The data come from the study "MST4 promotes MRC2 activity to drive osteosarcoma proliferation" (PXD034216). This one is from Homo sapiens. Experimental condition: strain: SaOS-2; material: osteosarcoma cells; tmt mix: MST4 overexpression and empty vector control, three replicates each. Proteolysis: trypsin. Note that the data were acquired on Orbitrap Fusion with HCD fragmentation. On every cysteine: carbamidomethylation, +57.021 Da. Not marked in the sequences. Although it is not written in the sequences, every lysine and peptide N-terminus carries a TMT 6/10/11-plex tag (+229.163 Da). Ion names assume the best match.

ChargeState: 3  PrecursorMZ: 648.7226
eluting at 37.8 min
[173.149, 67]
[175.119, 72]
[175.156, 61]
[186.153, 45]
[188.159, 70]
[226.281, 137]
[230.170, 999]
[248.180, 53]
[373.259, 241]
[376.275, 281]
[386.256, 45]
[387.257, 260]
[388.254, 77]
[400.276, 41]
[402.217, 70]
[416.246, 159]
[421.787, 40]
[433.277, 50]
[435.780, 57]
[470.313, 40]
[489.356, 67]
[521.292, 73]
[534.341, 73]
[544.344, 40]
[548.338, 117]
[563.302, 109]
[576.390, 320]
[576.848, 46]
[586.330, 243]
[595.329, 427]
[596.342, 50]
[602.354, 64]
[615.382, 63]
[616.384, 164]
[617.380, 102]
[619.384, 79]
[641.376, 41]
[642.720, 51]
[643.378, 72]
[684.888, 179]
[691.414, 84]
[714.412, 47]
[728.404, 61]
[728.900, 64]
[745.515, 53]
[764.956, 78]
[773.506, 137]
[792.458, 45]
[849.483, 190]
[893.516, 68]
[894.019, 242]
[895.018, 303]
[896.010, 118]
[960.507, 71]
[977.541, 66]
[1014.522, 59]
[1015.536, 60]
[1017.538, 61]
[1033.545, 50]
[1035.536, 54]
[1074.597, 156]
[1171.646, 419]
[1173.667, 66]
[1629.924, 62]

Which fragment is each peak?
y1 +K (376.275), y2 +I (489.356), y3 +S (576.390), y4 +D (691.414), y5 +T (792.458), y6 +G (849.483), y7 +Q (977.541), y8 +P (1074.597), y9 +P (1171.646), y9(2+) (586.330), y10(2+) +K (764.956), b1 +W (416.246), b2 +K (773.506), b2(2+) (387.257), b3(2+) +P (435.780), b5(2+) +PQ (548.338), b6(2+) +G (576.848), b8(2+) +TD (684.888), b9(2+) +S (728.404), y7-NH3 (960.507), a1 (388.254), a2 (745.515), parent-H2O(3+) (642.720), whole tag (230.170), b9(2+) isotope (728.900)

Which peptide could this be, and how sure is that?
WKPPQGTDSIK [firm, 99%]

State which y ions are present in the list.
y1, y2, y3, y4, y5, y6, y7, y8, y9 and y10.

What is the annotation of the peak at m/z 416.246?
m/z 416.246 is b1: the first residue (W), charge 1+.